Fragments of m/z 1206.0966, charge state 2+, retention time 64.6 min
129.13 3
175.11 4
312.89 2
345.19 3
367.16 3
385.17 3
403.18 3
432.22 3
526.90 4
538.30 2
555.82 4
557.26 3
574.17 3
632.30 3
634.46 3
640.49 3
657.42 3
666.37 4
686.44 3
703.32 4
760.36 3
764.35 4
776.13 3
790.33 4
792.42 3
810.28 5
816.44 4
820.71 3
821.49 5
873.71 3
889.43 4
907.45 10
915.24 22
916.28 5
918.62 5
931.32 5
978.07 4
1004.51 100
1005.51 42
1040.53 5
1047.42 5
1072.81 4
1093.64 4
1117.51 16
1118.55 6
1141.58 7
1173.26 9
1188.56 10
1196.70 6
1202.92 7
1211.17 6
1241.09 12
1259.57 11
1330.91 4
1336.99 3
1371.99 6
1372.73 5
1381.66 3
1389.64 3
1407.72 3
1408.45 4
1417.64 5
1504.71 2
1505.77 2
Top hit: VSSSSGSPAFSSAAALPPGSYASLGR
Match probability: 0.99
Alternatives: none found
Calculated monoisotopic mass: 2410.1765 Da | Cleavages seen: 11 of 25 | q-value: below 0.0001 | Order taken from the database: V1-A9, F10-S11, S12-A13, G19-S20, Y21-A22, L24-G25
Interpreted peaks:
- y1, 175.11
- y3, 345.19
- y4, 432.22
- b7-H2O, 574.17
- y6, 666.37
- b9, 760.36
- y8-H2O, 792.42
- y8, 810.28
- y9 or b10, 907.45
- y10, 1004.51
- y10 isotope, 1005.51
- y11, 1117.51
- y11 isotope, 1118.55
- y12, 1188.56
- y13, 1259.57
- b16-H2O, 1389.64
- b16, 1407.72
- y15, 1417.64

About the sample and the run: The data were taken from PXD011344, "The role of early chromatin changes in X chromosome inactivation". Organism: Mus musculus. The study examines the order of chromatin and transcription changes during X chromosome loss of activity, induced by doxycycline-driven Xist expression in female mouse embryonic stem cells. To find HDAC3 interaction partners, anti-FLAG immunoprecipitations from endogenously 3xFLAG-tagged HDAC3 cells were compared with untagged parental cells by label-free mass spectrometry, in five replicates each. Sample details: strain: TX1072 female embryonic stem cell line or derived clone; material: embryonic stem cell nuclear extract; extract: anti-FLAG immunoprecipitation, on-bead digest. Peptides were generated by digestion with trypsin. Instrument: Orbitrap Fusion (fragmentation by HCD). Fragment masses are of low resolution, good to about 0.5 m/z.